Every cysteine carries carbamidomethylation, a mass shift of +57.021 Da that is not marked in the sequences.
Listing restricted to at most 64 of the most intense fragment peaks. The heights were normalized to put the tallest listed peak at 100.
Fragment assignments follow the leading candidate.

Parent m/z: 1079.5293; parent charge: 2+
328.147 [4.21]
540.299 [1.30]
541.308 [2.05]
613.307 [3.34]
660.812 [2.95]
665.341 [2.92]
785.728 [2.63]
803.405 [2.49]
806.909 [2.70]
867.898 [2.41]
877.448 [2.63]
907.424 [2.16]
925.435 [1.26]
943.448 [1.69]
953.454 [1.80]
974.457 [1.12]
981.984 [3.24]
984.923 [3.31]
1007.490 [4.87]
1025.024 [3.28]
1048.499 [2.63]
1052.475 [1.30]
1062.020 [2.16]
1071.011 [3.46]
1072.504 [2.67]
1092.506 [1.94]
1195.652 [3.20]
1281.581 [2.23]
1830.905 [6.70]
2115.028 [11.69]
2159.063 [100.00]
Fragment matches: 1007.490 is y8, 1830.905 is y15, 328.147 is b3 +[Delta:H(2)C(2)]-TAE, 540.299 is b5 +LV, 1052.475 is b9, 867.898 is b15-NH3 2+, 1071.011 is p-NH3 2+
Peptide call: [Delta:H(2)C(2)]-TAELVCSHQVELTQEYPK 0.40
Measured neutral mass: 2157.044 Da

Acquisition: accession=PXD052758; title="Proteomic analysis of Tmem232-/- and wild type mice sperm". Taxon: Mus musculus. Experimental condition: material: sperm from caudal epididymis; time: 8 weeks old; multiplexed genotypes: Tmem232 knockout and wild type. Proteolysis was carried out with trypsin. Run on timsTOF Pro. Charge deconvolution was applied to those fragments whose charge was readable.